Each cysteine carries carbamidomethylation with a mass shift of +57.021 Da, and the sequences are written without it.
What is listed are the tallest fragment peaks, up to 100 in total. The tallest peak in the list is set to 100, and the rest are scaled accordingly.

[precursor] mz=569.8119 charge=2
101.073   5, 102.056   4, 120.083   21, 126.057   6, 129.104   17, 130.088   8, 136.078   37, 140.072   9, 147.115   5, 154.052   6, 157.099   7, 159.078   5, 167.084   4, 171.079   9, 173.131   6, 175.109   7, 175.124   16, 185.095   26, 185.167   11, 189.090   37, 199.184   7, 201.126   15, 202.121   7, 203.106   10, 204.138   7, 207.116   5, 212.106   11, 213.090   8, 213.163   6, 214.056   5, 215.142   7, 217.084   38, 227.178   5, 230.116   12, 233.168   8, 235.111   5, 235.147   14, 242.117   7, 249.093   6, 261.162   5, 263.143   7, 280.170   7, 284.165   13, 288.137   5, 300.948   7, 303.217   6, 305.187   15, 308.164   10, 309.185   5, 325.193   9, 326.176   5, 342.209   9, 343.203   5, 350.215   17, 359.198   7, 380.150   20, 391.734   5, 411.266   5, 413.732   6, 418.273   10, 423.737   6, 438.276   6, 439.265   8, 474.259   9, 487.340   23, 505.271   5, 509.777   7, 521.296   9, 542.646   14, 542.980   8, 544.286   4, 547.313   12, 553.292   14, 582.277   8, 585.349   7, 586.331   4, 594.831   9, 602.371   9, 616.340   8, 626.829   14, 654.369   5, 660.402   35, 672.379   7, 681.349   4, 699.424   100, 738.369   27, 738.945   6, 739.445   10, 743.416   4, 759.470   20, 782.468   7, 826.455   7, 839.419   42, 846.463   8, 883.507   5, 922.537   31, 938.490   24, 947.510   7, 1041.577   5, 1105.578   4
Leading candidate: SEYVLEITGK
Conf.: confident
Not ruled out: none close
Formula: C51H83N11O18
Theoretical neutral mass: 1137.5918 Da
Precursor error: +15.3 ppm
Observed mass: 1137.609 Da
Identified fragments: 217.084 b2, 136.078 Imm-Y, 189.090 a2, 660.402 y6, 922.537 y8, 380.150 b3, 759.470 y7, 129.104 y1-H2O, 305.187 y3, 547.313 y5, 418.273 y4, 342.209 internal VLE, 130.088 y1-NH3, 204.138 y2, 147.115 y1, 505.271 internal EYVL, 102.056 Imm-E

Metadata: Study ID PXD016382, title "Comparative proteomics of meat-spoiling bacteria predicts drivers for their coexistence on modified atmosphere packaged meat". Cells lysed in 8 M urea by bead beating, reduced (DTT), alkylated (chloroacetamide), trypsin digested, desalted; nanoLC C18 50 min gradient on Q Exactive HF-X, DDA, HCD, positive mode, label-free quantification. Recorded for this sample: material: bacterial cells; medium: meat simulation medium; time: exponential growth phase. Digestion of the proteins employed trypsin. Fragmentation by HCD; spectra measured on Q Exactive HF-X.